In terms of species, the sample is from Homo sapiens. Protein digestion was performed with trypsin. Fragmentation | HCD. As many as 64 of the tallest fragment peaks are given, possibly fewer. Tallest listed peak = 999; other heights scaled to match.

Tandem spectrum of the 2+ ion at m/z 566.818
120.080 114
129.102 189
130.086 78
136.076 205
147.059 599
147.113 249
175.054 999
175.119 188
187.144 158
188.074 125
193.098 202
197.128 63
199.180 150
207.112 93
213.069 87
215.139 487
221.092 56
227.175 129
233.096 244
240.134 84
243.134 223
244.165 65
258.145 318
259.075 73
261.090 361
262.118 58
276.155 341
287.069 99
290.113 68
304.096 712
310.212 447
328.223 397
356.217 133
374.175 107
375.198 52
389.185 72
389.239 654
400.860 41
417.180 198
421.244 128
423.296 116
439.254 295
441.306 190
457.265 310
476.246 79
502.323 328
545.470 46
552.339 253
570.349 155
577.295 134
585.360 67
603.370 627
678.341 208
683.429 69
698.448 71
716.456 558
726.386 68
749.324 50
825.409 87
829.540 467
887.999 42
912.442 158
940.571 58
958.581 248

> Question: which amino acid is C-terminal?
It is lysine (K).

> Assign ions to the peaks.
y1 at 147.113; y2 at 276.155; y3 at 389.239; y4 at 502.323; y5 at 603.370; y6 at 716.456; y7 at 829.540; y8 at 958.581; b1 at 175.054; b2 at 304.096; b3 at 417.180; y1-H2O at 129.102; y1-NH3 at 130.086; y2-H2O at 258.145; y5-H2O at 585.360; y6-H2O at 698.448; y8-H2O at 940.571; b6-H2O at 726.386; a1 at 147.059; a3 at 389.185; internal IT-CO at 187.144; internal IT-H2O at 197.128; internal LI-CO at 199.180; internal IT at 215.139; internal LI at 227.175; internal EL at 243.134; internal LIT-H2O at 310.212; internal LIT at 328.223; internal ELI at 356.217; internal LITI at 441.306; internal ELIT at 457.265

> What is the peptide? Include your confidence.
[Carbamyl]-MELITILEK
Confidence in the match: 99%

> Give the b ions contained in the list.
b1, b2 and b3.